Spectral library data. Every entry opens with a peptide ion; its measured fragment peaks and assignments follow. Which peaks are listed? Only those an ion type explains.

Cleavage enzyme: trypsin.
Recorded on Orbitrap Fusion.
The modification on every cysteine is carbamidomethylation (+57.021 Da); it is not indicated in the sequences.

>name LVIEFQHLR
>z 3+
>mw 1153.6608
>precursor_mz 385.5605
|| mz || RelativeIntensity || ion ||
|| 120.081 || 299 || imm F ||
|| 175.119 || 378 || y(1) ||
|| 185.165 || 999 || a(2) ||
|| 213.159 || 170 || b(2) ||
|| 288.203 || 181 || y(2) ||
|| 350.698 || 94 || y(5)²⁺ ||
|| 406.214 || 167 || y(6)-H2O²⁺ ||
|| 408.234 || 97 || y(3)-NH3 ||
|| 413.192 || 91 || FQH internal ||
|| 425.262 || 522 || y(3) ||
|| 553.320 || 223 || y(4) ||
|| 700.388 || 857 || y(5) ||
|| 811.418 || 90 || y(6)-H2O ||
|| 812.407 || 124 || y(6)-NH3 ||
|| 829.432 || 716 || y(6) ||
Est. probability: 0.99

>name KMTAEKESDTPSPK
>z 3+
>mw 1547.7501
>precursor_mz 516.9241
|| mz || RelativeIntensity || ion ||
|| 129.102 || 999 || y(1)-H2O ||
|| 147.112 || 141 || y(1) ||
|| 226.154 || 137 || y(2)-H2O ||
|| 244.165 || 402 || y(2) ||
|| 428.251 || 172 || y(4) ||
|| 494.753 || 139 || y(9)²⁺ ||
|| 511.248 || 183 || parent-NH3³⁺ ||
|| 529.297 || 186 || y(5) ||
|| 561.274 || 108 || b(5) ||
|| 594.790 || 175 || y(11)²⁺ ||
|| 636.315 || 177 || y(12)-H2O²⁺ ||
|| 645.313 || 342 || y(12)²⁺ ||
|| 710.829 || 172 || y(13)²⁺ ||
|| 731.354 || 197 || y(7) ||
|| 860.400 || 230 || y(8) ||
|| 988.496 || 99 || y(9) ||
Est. probability: 0.99

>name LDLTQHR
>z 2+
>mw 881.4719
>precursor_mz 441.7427
|| mz || RelativeIntensity || ion ||
|| 175.119 || 562 || y(1) ||
|| 201.123 || 418 || a(2) ||
|| 229.118 || 377 || b(2) ||
|| 271.145 || 111 || y(4)²⁺ ||
|| 295.151 || 94 || y(2)-NH3 ||
|| 312.177 || 286 || y(2) ||
|| 327.688 || 188 || y(5)²⁺ ||
|| 376.195 || 96 || y(6)-H2O²⁺ ||
|| 385.201 || 122 || y(6)²⁺ ||
|| 423.210 || 78 || y(3)-NH3 ||
|| 524.258 || 88 || y(4)-NH3 ||
|| 541.284 || 999 || y(4) ||
|| 636.356 || 69 || y(5)-H2O ||
|| 654.368 || 836 || y(5) ||
|| 752.375 || 95 || y(6)-NH3 ||
|| 769.394 || 850 || y(6) ||
Est. probability: 0.99

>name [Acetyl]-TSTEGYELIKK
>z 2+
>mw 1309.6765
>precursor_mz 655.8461
|| mz || RelativeIntensity || ion ||
|| 129.102 || 440 || y(1)-H2O ||
|| 130.086 || 47 || y(1)-NH3 ||
|| 136.076 || 137 || imm Y ||
|| 144.066 || 205 || b(1) ||
|| 147.113 || 245 || y(1) ||
|| 161.092 || 110 || ST-CO internal ||
|| 171.076 || 115 || ST-H2O internal ||
|| 189.087 || 99 || ST internal ||
|| 203.102 || 75 || a(2) ||
|| 213.087 || 324 || b(2)-H2O ||
|| 231.097 || 116 || b(2) ||
|| 242.186 || 105 || IK internal ||
|| 275.207 || 401 || y(2) ||
|| 293.114 || 55 || YE internal ||
|| 314.134 || 347 || b(3)-H2O ||
|| 332.144 || 72 || b(3) ||
|| 350.135 || 148 || EGY internal ||
|| 388.291 || 156 || y(3) ||
|| 443.177 || 140 || b(4)-H2O ||
|| 463.217 || 220 || GYEL internal ||
|| 481.268 || 87 || y(8)-H2O²⁺ ||
|| 490.276 || 59 || y(8)²⁺ ||
|| 501.372 || 179 || y(4) ||
|| 518.209 || 152 || b(5) ||
|| 540.800 || 149 || y(9)²⁺ ||
|| 584.315 || 235 || y(10)²⁺ ||
|| 630.419 || 94 || y(5) ||
|| 793.481 || 162 || y(6) ||
|| 810.318 || 83 || b(7) ||
|| 850.503 || 999 || y(7) ||
|| 961.536 || 114 || y(8)-H2O ||
|| 979.544 || 508 || y(8) ||
|| 1080.590 || 252 || y(9) ||
|| 1167.624 || 185 || y(10) ||
Est. probability: 0.99